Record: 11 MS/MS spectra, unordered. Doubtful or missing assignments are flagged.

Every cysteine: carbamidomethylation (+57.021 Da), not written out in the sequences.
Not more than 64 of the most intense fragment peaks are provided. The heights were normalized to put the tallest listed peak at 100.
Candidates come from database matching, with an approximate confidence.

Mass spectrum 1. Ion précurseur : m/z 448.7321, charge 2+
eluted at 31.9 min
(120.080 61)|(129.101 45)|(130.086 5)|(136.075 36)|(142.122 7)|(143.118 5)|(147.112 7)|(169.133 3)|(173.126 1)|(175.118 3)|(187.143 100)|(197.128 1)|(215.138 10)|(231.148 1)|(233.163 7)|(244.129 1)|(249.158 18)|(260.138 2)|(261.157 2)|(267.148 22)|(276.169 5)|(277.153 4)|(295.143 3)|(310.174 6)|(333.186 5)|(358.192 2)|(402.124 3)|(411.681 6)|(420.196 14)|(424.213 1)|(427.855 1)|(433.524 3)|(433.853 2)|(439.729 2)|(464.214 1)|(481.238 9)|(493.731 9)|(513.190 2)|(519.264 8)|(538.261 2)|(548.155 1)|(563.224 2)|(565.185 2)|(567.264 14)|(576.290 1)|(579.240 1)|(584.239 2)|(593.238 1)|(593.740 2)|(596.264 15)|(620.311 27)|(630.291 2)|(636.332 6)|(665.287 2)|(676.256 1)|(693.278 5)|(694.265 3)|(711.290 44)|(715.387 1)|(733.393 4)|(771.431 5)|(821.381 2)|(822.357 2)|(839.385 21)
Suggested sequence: unassigned

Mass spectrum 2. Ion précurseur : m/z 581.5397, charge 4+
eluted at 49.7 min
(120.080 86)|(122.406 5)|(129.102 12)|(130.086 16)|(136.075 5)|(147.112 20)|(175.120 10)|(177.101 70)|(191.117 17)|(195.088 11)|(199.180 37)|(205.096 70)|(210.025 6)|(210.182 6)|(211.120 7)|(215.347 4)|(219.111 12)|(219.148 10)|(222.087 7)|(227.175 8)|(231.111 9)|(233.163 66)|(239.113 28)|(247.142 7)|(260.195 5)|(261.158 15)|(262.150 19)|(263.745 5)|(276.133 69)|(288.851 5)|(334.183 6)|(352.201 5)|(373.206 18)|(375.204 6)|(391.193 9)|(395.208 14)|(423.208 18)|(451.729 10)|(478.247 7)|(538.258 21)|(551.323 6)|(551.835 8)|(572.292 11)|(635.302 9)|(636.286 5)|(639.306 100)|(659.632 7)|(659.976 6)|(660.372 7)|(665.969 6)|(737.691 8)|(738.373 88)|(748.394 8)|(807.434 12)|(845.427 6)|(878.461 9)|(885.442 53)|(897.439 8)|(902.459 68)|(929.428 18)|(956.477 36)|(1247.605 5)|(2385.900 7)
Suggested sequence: no peptide assigned

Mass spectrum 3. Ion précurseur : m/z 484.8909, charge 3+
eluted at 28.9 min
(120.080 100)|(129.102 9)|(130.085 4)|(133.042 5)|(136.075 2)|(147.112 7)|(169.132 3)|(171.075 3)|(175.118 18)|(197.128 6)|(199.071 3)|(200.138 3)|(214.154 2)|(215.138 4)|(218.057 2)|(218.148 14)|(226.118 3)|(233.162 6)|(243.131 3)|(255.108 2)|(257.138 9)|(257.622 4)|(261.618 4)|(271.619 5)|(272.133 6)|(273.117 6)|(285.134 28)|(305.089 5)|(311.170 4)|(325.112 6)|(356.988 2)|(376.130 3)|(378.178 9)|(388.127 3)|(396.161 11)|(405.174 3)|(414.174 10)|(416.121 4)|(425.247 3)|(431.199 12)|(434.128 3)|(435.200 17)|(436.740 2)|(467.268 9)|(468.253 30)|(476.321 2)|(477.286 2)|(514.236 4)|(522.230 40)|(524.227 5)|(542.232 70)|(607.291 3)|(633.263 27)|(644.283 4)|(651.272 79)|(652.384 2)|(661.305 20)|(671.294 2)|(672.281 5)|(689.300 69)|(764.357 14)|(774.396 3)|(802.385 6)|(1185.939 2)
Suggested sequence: unassigned

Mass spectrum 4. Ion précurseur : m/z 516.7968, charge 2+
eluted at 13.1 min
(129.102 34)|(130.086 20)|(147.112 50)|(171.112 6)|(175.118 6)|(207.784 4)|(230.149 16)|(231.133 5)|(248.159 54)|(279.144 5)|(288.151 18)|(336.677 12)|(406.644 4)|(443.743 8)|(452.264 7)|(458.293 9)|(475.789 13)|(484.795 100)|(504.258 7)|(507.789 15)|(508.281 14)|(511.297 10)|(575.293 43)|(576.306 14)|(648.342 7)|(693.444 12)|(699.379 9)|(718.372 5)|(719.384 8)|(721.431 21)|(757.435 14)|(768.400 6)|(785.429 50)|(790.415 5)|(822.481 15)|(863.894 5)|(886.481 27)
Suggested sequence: RIM(ox)SAPLTK
ID confidence: 0.80
Ion assignments: y1-H2O 129.102, y1-NH3 130.086, y1 147.112, y2-H2O 230.149, y2-NH3 231.133, y2 248.159, b5-H2O^2 279.144, b5^2 288.151, b6^2 336.677, b8^2 443.743, y4 458.293, precursor-CH4SO^2 484.795, b4 504.258, precursor-H2O^2 507.789, precursor-NH3^2 508.281, b5-CH4SO 511.297, b5 575.293, b7-CH4SO 721.431, a7 757.435, b7-NH3 768.400, b7 785.429, b8-CH4SO 822.481, b8 886.481

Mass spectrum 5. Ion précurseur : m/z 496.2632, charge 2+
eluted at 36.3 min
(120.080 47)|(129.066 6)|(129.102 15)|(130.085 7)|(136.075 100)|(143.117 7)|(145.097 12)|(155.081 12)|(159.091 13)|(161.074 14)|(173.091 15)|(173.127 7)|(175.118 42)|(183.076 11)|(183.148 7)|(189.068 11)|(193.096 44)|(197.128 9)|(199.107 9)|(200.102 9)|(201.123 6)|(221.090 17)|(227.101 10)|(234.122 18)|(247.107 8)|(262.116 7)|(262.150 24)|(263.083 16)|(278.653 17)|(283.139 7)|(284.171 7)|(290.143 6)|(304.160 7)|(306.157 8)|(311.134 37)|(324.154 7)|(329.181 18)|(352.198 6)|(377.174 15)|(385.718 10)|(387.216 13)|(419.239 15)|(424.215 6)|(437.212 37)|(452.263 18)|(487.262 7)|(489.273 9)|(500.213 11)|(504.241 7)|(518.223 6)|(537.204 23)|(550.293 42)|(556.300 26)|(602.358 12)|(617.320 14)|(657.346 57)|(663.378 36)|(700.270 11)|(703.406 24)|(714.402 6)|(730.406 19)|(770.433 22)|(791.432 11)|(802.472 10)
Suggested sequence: EAQLLFDR
ID confidence: 0.98
Ion assignments: imm. F 120.080, a2 173.091, y1 175.118, b2-H2O 183.076, y2 290.143, b3-H2O 311.134, y6-H2O^2 387.216, b4-H2O 424.215, y3 437.212, precursor-H2O^2 487.262, y4 550.293, y5 663.378, y6 791.432

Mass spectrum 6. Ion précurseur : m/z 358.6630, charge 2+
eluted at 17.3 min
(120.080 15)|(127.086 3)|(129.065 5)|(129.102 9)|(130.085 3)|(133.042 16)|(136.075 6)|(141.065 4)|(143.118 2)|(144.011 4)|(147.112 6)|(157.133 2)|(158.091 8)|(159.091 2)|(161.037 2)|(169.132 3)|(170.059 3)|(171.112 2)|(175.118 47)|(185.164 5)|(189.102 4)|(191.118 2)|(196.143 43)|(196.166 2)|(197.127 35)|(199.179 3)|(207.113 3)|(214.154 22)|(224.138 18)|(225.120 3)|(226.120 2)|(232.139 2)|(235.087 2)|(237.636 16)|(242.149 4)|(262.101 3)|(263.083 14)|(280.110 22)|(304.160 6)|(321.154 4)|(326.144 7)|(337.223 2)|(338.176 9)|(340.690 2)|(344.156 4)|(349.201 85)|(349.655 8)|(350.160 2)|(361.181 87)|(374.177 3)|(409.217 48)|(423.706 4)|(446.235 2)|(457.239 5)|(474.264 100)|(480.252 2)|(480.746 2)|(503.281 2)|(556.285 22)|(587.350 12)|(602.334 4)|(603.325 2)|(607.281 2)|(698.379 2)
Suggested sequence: no reliable match

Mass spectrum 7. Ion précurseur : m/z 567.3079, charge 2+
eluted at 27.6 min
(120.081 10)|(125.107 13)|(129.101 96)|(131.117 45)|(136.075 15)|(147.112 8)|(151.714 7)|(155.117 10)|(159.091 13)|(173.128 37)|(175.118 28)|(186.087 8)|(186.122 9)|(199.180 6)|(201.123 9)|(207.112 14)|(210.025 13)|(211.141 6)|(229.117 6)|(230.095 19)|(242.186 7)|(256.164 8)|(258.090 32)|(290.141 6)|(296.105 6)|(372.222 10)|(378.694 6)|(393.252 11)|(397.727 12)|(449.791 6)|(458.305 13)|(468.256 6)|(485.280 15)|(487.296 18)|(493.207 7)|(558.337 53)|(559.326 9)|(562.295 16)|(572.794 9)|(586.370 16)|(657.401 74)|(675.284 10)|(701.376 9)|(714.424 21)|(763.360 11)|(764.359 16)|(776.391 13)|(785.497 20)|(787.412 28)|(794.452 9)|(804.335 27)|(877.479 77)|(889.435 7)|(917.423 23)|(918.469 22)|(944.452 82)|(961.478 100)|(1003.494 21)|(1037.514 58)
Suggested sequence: no reliable match

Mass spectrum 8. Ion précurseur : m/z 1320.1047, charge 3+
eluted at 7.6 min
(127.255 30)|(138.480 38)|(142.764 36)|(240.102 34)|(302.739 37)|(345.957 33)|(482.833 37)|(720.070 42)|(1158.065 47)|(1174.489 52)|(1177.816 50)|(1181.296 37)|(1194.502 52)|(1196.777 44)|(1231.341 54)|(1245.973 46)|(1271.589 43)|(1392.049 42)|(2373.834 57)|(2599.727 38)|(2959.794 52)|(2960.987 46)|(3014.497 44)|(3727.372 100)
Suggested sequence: unidentified

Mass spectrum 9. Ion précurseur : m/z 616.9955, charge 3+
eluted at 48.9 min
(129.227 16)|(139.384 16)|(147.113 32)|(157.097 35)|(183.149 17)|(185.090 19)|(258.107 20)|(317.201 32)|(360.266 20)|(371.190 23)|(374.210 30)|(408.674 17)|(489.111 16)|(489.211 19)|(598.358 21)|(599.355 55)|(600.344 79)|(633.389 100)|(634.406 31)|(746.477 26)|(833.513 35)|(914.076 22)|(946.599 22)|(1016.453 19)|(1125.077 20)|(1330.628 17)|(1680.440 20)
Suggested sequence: SPSYHTTELSLPLYIK
ID confidence: 0.90
Ion assignments: y1 147.113, a2 157.097, b2 185.090, y5^2 317.201, internal-SYHT 489.211, y5 633.389, y6 746.477, y7 833.513, y8 946.599, b9 1016.453

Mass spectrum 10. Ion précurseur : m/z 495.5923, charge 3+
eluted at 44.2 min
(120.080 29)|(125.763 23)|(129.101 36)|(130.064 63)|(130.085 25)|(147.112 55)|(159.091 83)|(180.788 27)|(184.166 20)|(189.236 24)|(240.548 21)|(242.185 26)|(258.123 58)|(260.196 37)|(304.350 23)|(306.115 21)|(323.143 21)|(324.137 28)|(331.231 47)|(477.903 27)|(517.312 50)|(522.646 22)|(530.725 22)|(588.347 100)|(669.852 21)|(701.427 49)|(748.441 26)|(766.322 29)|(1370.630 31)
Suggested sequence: QGHWSSTLAWALK
ID confidence: 0.99
Ion assignments: y1-H2O 129.101, y1-NH3 130.085, y1 147.112, imm. W 159.091, y2-H2O 242.185, internal-AW 258.123, y2 260.196, b3-NH3 306.115, b3 323.143, y3 331.231, y4 517.312, y5 588.347, y12-H2O^2 669.852, y6 701.427, b7-H2O 766.322

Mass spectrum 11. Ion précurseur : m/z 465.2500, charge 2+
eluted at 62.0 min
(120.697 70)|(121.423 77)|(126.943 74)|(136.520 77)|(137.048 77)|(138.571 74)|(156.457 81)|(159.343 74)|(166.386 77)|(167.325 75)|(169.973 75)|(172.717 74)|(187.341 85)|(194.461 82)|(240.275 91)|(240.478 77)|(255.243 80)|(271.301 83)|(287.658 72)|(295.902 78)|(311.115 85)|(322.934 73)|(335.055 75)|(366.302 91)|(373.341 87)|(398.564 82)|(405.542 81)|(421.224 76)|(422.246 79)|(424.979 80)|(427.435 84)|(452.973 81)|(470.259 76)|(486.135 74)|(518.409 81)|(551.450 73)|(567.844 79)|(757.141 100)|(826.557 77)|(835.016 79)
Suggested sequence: unidentified

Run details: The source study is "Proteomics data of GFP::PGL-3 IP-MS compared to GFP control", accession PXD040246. Sample source (organism): Caenorhabditis elegans. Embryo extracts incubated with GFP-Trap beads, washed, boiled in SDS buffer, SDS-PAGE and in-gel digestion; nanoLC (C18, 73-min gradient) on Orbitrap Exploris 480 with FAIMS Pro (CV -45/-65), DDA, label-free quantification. Digestion of the proteins employed trypsin. Spectra were acquired by HCD fragmentation; the instrument was Orbitrap Exploris 480.